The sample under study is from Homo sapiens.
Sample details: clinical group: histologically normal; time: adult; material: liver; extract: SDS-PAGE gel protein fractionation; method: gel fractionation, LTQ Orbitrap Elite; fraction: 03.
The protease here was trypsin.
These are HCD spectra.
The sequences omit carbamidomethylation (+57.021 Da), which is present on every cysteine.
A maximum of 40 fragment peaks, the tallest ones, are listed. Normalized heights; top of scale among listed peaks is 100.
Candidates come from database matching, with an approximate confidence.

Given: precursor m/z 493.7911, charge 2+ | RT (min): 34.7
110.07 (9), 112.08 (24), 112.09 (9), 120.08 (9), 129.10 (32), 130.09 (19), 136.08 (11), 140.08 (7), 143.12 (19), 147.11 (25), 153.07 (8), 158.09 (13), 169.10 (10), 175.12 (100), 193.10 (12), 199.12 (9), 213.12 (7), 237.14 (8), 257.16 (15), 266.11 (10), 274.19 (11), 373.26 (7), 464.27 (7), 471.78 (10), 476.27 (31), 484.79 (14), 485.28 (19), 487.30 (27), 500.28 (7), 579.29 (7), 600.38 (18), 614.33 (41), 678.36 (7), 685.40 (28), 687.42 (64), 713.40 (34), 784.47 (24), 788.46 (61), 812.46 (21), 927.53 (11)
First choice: [Acetyl]-RTSINVVR
P(correct): 99%
Modifications: acetylation on the N-terminus; Precursor mass error: +0.8 ppm; Share of listed intensity explained: 65%; Bonds covered: 7 of 7
Fragment ions:
110.07 9 ?
112.08 24 ?
112.09 9 immonium R-NH3
120.08 9 ?
129.10 32 ?
130.09 19 ?
136.08 11 ?
140.08 7 ?
143.12 19 ?
147.11 25 ?
153.07 8 ?
158.09 13 y1-NH3
169.10 10 ?
175.12 100 y1
193.10 12 ?
199.12 9 b1
213.12 7 ?
237.14 8 ?
257.16 15 y2-NH3
266.11 10 ?
274.19 11 y2
373.26 7 y3
464.27 7 ?
471.78 10 ?
476.27 31 ?
484.79 14 parent-H2O++
485.28 19 parent-NH3++
487.30 27 y4
500.28 7 b4
579.29 7 ?
600.38 18 y5
614.33 41 b5
678.36 7 ?
685.40 28 a6
687.42 64 y6
713.40 34 b6
784.47 24 a7
788.46 61 y7
812.46 21 b7
927.53 11 ?